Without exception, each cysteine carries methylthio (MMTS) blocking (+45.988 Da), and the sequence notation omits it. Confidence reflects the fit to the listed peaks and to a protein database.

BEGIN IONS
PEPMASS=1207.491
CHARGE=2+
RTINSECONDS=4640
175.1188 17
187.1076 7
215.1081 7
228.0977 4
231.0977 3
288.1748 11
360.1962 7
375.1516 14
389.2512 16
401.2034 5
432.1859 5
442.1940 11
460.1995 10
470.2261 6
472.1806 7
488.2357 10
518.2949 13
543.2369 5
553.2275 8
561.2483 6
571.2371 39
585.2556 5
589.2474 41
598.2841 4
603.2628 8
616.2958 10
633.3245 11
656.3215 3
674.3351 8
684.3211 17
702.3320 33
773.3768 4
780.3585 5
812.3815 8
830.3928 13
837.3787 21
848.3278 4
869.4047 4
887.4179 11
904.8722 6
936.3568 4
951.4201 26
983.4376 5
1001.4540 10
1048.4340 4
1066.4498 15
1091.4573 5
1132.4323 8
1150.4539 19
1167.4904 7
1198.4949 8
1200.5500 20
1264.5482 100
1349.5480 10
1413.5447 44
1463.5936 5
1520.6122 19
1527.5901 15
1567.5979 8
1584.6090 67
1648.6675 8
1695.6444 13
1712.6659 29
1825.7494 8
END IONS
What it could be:
1) DVSGTEIQGNCPTDNGM(ox)DETIR	90%
Chemical formula: C93H152N28O41S3
Calculated mass: 2412.9832 Da
Intensity explained: 89%
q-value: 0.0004
Species: Heligmosomoides polygyrus
Measured neutral mass: 2412.967 Da
Order not shown by the fragments: D1-T5, T20-I21
Identified fragments: [(175.1188, "y1"), (187.1076, "a2"), (231.0977, "internal-TE"), (375.1516, "internal-SGTE"), (389.2512, "y3"), (401.2034, "internal-GTEI"), (442.1940, "b5-H2O"), (460.1995, "b5"), (518.2949, "y4"), (561.2483, "a6"), (571.2371, "b6-H2O"), (589.2474, "b6"), (616.2958, "y5-NH3"), (633.3245, "y5"), (674.3351, "a7"), (684.3211, "b7-H2O"), (702.3320, "b7"), (773.3768, "y7-CH4SO"), (780.3585, "y6"), (812.3815, "b8-H2O"), (830.3928, "b8"), (837.3787, "y7"), (848.3278, "y15-NH3 2+"), (869.4047, "b9-H2O"), (887.4179, "b9"), (904.8722, "y16-NH3 2+"), (951.4201, "y8"), (983.4376, "b10-H2O"), (1001.4540, "b10"), (1048.4340, "y9-H2O"), (1066.4498, "y9"), (1091.4573, "y20-H2O 2+"), (1132.4323, "b11-H2O"), (1150.4539, "b11"), (1167.4904, "y10"), (1198.4949, "precursor-H2O 2+"), (1200.5500, "y11-CH4SO"), (1264.5482, "y11"), (1349.5480, "y12-CH4SO"), (1413.5447, "y12"), (1463.5936, "b14"), (1520.6122, "y14-CH4SO"), (1527.5901, "y13"), (1567.5979, "y14-NH3"), (1584.6090, "y14"), (1648.6675, "y15-CH4SO"), (1695.6444, "y15-NH3"), (1712.6659, "y15"), (1825.7494, "y16")]

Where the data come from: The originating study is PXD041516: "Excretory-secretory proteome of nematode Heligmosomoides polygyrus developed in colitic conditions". Biological source: Heligmosomoides polygyrus bakeri. Conditions of this sample: material: excretory-secretory products; time: L4 stage (6 days post infection). For digestion, trypsin was used. Spectra from LTQ Orbitrap Elite.